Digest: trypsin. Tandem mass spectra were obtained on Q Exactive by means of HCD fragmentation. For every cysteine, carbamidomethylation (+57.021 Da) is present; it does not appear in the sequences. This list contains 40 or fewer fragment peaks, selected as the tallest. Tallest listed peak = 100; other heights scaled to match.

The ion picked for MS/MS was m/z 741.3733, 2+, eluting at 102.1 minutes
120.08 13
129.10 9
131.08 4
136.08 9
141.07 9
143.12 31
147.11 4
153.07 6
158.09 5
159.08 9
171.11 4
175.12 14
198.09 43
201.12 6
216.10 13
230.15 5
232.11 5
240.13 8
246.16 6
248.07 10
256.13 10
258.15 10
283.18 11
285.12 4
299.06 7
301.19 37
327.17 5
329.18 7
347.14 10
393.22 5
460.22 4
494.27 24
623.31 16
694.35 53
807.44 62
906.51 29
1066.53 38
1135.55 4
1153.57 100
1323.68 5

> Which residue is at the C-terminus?
Arginine (R).

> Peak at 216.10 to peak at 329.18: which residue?
The two peaks differ by 113.08; this matches leucine or isoleucine (L/I), residue mass 113.08.

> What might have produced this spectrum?
ASGISCVIAETFAR
Confidence: near certain

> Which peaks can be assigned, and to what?
y10 = 1153.57; y7 = 807.44; y6 = 694.35; b3-H2O = 198.09; y9 = 1066.53; a4 = 301.19; int(GI-CO) = 143.12; y8 = 906.51; y4 = 494.27; y5 = 623.31; y1 = 175.12; b3 = 216.10; Imm-F = 120.08; int(SC) = 248.07; int(SGI) = 258.15; int(SCV) = 347.14; b2-H2O = 141.07; b2 = 159.08; int(SGI-H2O) = 240.13; b4 = 329.18; y2 = 246.16; int(IS) = 201.12; y3 = 393.22; y12 = 1323.68; y1-NH3 = 158.09; int(GI) = 171.11; a2 = 131.08; y10-H2O = 1135.55; int(ISCV) = 460.22

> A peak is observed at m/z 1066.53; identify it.
The peak at m/z 1066.53 is the ion y9, which here means the last 9 residues (CVIAETFAR), charge 1+.

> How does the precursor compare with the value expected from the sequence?
From the calculated m/z, 741.3745, an error of -1.6 ppm follows.

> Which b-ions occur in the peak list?
b2, b3 and b4.

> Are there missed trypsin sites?
Missed cleavages: none.